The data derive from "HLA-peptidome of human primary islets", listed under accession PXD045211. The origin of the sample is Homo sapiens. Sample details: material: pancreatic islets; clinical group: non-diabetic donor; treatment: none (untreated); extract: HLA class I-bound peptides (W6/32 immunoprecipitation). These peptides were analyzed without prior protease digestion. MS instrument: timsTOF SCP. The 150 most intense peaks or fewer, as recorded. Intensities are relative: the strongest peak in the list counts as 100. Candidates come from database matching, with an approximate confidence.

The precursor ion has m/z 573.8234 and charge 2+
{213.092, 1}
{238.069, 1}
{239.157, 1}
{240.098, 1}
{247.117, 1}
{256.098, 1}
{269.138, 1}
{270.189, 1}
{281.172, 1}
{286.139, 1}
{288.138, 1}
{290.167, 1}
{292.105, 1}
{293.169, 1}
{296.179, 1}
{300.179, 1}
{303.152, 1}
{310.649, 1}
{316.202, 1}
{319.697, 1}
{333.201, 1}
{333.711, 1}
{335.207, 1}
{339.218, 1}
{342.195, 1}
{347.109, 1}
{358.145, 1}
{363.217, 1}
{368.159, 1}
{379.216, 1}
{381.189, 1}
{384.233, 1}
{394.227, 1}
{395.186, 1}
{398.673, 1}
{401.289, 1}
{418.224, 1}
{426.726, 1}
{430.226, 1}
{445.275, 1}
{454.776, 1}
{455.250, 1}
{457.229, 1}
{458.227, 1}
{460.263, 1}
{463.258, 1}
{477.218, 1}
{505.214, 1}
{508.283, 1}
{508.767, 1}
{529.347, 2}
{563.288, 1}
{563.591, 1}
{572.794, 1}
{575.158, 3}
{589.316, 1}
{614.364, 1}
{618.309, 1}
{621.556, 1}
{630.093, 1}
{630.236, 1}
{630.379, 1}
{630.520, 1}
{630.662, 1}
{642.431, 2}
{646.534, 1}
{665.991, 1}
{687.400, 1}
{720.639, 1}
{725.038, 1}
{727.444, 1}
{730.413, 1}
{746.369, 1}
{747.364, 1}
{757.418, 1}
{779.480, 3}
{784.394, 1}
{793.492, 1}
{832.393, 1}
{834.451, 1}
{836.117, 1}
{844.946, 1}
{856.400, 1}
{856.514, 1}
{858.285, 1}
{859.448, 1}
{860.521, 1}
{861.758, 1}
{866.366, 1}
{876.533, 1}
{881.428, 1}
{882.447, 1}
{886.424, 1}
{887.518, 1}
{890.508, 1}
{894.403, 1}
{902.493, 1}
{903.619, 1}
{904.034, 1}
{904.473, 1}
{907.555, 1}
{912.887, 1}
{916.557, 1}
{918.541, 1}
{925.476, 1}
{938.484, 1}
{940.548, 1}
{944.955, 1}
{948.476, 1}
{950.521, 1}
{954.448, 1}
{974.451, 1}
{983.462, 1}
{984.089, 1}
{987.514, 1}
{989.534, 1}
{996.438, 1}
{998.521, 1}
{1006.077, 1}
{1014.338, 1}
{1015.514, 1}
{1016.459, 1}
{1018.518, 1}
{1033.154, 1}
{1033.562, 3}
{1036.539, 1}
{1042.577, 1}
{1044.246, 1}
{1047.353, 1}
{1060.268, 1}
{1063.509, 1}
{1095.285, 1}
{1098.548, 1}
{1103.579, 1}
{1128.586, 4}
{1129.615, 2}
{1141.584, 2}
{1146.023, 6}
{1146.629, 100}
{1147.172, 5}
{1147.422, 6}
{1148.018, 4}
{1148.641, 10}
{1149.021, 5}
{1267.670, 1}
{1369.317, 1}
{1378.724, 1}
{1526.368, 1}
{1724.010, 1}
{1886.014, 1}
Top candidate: [-17.0265]-QQQHLQLRL [very likely]
Calculated mass: 1145.6305 Da
Cleavages seen: 7 of 8
Taxon: Homo sapiens
Residues the ladder does not order: Q1-Q2
Fragment assignments: 240.098 is b_2+ | 270.189 is y_2-H2O+ | 368.159 is b_3+ | 401.289 is y_3+ | 430.226 is b_7++ | 477.218 is a_4+ | 505.214 is b_4+ | 508.283 is b_8++ | 529.347 is y_4+ | 618.309 is b_5+ | 642.431 is y_5+ | 746.369 is b_6+ | 779.480 is y_6+ | 859.448 is b_7+ | 890.508 is y_7-NH3+ | 907.555 is y_7+ | 998.521 is b_8-NH3+ | 1015.514 is b_8+ | 1146.629 is parent+